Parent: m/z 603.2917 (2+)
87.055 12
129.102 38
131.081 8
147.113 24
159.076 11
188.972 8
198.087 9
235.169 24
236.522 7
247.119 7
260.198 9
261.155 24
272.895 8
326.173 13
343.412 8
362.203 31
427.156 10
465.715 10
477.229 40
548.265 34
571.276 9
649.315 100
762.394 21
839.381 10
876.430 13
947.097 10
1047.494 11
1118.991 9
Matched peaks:
mz,ion
147.11,y1
261.16,y2
362.20,y3
477.23,y4
548.27,y5
649.32,y6
762.39,y7
876.43,y8
1047.49,y10
159.08,b2
129.10,y1-18
198.09,b3-18
427.16,b5-17
131.08,a2
87.06,immonium N
Putative peptide: ASGNNITAN[Deamidated]TNK (prob. 98%)
Monoisotopic mass: 1204.5684 Da; Intensity explained: 74%; Bonds covered: 9 of 11; From protein: Peptidase family M1 possible nickel uptake system protein (Fjoh_2281, A5FHK8); Protein's organism: Flavobacterium johnsoniae; Measured neutral mass: 1204.569 Da; Order not shown by the fragments: A1-S2, G3-N4

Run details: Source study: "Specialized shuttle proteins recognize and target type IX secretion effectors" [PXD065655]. The analysed material came from Flavobacterium johnsoniae. The study asks which PorP/SprF-like shuttle proteins recognize Type B C-terminal domains (CTDs) of type IX secretion substrates in Flavobacterium johnsoniae. Strains producing sfGFP fused to various CTDs, or periplasmic sfGFP as a control, were cross-linked and anti-GFP pull-downs were analysed by label-free quantitative proteomics, with three biological replicates each injected three times. Experimental condition: strain: CJ1827 (streptomycin-resistant derivative of ATCC 17061); material: cell lysate; medium: Casitone Yeast Extract (CYE); extract: anti-GFP co-immunoprecipitation after DSSO cross-linking. Proteins were subjected to digestion with trypsin. The instrument used was Q Exactive Plus. Where isotope peaks gave a fragment's charge, it was converted to its singly charged m/z.